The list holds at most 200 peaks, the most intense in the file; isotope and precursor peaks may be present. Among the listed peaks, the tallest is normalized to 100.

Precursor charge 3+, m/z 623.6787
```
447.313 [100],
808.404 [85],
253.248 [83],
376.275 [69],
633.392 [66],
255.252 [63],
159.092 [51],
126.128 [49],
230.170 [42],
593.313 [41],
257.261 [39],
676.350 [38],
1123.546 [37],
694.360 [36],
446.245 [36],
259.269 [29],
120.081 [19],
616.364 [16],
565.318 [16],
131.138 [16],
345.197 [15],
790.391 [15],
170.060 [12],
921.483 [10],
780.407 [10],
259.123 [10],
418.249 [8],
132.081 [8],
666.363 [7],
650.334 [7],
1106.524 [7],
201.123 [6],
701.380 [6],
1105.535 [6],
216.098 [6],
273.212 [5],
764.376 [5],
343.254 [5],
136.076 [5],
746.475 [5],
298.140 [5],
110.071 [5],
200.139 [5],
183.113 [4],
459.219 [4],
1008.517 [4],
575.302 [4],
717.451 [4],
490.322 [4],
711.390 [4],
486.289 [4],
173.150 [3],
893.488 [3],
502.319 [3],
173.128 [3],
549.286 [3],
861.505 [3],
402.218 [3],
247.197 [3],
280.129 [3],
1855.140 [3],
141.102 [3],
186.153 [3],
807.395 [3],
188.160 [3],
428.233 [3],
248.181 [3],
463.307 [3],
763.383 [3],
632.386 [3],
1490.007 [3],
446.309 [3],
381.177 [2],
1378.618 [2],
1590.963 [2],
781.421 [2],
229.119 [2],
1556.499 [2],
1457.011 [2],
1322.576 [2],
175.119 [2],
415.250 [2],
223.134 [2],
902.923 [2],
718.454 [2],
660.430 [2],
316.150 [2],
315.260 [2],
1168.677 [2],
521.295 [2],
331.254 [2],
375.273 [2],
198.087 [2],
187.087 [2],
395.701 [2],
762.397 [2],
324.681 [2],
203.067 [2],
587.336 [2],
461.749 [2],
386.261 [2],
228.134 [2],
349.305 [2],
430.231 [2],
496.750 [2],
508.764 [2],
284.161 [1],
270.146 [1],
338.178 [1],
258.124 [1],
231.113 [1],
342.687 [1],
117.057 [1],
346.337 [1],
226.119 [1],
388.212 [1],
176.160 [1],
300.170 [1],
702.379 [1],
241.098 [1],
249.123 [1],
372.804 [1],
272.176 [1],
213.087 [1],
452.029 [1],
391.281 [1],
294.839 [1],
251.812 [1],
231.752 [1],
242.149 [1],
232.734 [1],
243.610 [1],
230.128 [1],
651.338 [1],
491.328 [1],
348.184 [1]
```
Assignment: [TMT6plex]-DTFTNLSDIWAK[TMT6plex]
Conf.: secure
PTMs: a TMT 6/10/11-plex tag on the N-terminus and a TMT 6/10/11-plex tag on K12
Calculated monoisotopic mass: 1868.0086 Da
Mass error: +3.1 ppm
Explained intensity: 66%
Bonds covered: 11 of 11
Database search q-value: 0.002
Protein: Ras- protein rabc1 (KIW84_061139, A0A9D4W255)
Taxon: Pisum sativum
Residues the ladder does not order: none
Fragment assignments: [(376.275, "y_1 +K[TMT6plex]"), (447.313, "y_2 +A"), (633.392, "y_3 +W"), (746.475, "y_4 +I"), (861.505, "y_5 +D"), (345.197, "b_1 +[TMT6plex]-D"), (446.245, "b_2 +T"), (593.313, "b_3 +F"), (694.360, "b_4 +T"), (808.404, "b_5 +N"), (921.483, "b_6 +L"), (1008.517, "b_7 +S"), (1123.546, "b_8 +D"), (616.364, "y_3-NH3"), (428.233, "b_2-H2O"), (575.302, "b_3-H2O"), (676.350, "b_4-H2O"), (790.391, "b_5-H2O"), (1105.535, "b_8-H2O"), (1106.524, "b_8-NH3"), (418.249, "a_2"), (565.318, "a_3"), (666.363, "a_4"), (780.407, "a_5"), (893.488, "a_6"), (173.128, "internal LS-CO"), (183.113, "internal LS-H2O"), (198.087, "internal TN-H2O"), (200.139, "internal NL-CO"), (201.123, "internal LS"), (203.067, "internal SD"), (216.098, "internal TN"), (228.134, "internal NL"), (229.119, "internal DI"), (230.128, "internal WA-CO"), (231.113, "internal TF-H2O"), (249.123, "internal TF"), (258.124, "internal WA"), (272.176, "internal IW-CO"), (298.140, "internal LSD-H2O"), (300.170, "internal IW"), (316.150, "internal LSD"), (120.081, "imm. F"), (159.092, "imm. W"), (230.170, "cleaved tag"), (126.128, "reporter ion"), (131.138, "reporter ion")]

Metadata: Species sampled: Lathyrus oleraceus subsp. oleraceus. Experimental condition: material: seed protein isolate. The peptides result from digestion with trypsin. Instrument = Q Exactive.